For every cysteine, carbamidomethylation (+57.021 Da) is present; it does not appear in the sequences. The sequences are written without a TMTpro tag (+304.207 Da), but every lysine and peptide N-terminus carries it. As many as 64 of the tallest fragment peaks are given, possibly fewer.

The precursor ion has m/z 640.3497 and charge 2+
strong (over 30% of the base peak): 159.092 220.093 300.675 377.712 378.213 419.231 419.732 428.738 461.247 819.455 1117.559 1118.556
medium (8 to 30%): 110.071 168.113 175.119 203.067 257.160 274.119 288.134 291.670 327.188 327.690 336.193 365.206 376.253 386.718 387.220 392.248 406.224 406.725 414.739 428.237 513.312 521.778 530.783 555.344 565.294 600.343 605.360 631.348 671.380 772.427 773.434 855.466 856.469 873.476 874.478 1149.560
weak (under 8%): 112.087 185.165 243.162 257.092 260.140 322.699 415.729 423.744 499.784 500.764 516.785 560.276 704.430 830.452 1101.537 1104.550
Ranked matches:
- SVNVDGTQR, 98%
Elemental formula: C46[13C]7H91N15[15N]2O19 | Mass error: -0.3 ppm | Explained intensity: 16% | Bonds covered: 5 of 8 | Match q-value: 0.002 | Source protein: Propionyl-CoA carboxylase alpha chain, mitochondrial (Pcca, Q91ZA3) | Location: 600-608 | Taxon: Mus musculus | Order not fixed by the main ion series: V2-N3, G6-Q8
Peaks accounted for:
imm R-NH3: 112.087
y1: 175.119
b1: 392.248
y4: 461.247
b3: 605.360
p-H2O++: 631.348
b4: 704.430
b5: 819.455

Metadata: Organism of origin: Mus musculus. Experimental condition: extract: streptavidin-enriched biotinylated proteins; fraction: fraction 5. The proteins were cleaved with trypsin. The data were collected using HCD fragmentation.